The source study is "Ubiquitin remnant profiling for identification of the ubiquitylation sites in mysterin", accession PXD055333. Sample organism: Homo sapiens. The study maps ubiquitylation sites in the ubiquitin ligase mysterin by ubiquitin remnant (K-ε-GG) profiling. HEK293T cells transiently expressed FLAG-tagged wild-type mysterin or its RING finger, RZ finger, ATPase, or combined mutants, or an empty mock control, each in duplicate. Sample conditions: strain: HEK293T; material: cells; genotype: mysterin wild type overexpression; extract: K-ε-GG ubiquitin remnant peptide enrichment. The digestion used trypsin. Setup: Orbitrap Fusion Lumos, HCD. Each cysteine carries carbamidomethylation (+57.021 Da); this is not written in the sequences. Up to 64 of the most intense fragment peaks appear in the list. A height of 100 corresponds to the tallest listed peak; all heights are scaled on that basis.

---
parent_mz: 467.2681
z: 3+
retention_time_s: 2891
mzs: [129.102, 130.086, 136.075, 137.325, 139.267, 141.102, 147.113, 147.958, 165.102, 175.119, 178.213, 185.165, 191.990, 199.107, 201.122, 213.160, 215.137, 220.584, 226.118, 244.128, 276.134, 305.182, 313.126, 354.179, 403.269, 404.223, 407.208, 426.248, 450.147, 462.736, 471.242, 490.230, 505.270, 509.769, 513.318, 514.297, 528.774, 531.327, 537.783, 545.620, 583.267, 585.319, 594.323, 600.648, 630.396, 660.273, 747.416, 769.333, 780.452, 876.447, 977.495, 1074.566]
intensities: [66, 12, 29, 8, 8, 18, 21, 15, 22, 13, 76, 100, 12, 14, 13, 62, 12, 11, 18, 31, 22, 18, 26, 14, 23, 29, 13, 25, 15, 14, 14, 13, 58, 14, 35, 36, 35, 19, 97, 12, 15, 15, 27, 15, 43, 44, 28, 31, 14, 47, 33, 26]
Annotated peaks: y(1) +R = 175.119 | y(4) +TGA = 404.223 | y(5) +T = 505.270 | y(6) +K(gg) = 747.416 | y(7) +E = 876.447 | y(8) +T = 977.495 | y(9) +P = 1074.566 | y(9)^2 = 537.783 | y(10)^2 +L = 594.323 | b(2) +IV = 213.160 | y(9)-H2O^2 = 528.774 | y(10)-H2O^2 = 585.319 | a(2) = 185.165
Match: IVLPTEK(gg)TTGAR [99%]
Modifications: a diglycine remnant of ubiquitin on K7
Error: -0.4 ppm
Bonds covered: 8 of 11
Source protein: Deoxynucleotidyltransferase terminal-interacting protein 2 (DNTTIP2, Q5QJE6)
Residues: 153-164
Taxon: Homo sapiens
Neutral mass: 1398.782 Da
Stretches of unproven order: I1-V2, T9-A11